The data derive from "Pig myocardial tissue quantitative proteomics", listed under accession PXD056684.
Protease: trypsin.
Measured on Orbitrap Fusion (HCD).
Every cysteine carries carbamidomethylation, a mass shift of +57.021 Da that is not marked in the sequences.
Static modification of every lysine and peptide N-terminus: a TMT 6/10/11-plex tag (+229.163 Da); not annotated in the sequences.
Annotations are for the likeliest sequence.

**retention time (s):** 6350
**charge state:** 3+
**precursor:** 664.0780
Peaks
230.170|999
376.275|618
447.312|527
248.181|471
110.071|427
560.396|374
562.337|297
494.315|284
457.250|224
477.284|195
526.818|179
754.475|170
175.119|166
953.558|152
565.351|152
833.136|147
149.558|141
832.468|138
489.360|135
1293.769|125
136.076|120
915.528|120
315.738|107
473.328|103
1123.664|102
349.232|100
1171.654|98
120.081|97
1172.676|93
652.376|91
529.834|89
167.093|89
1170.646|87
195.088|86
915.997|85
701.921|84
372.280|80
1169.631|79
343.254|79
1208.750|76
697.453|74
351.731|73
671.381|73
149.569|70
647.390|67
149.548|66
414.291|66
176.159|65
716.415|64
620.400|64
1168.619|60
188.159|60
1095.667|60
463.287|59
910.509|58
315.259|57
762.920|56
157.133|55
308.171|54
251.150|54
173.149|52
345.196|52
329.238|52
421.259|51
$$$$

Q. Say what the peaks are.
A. 376.275 = y1 +K, 447.312 = y2 +A, 560.396 = y3 +L, 697.453 = y4 +H, 349.232 = y4^2, 754.475 = y5 +G, 953.558 = b6, 477.284 = b6^2, 526.818 = b7^2 +V, 1123.664 = b8 +A, 562.337 = b8^2, 1293.769 = b10 +LG, 647.390 = b10^2, 1095.667 = a8, 308.171 = internal LGH, 421.259 = internal LGHL, 110.071 = immonium H, 230.170 = intact tag

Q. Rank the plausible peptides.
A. RIEPVEVALGHLAK
Conf.: 98%

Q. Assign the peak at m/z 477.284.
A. Assignment for m/z 477.284: b6^2, i.e. the first 6 residues (RIEPVE), charge 2+.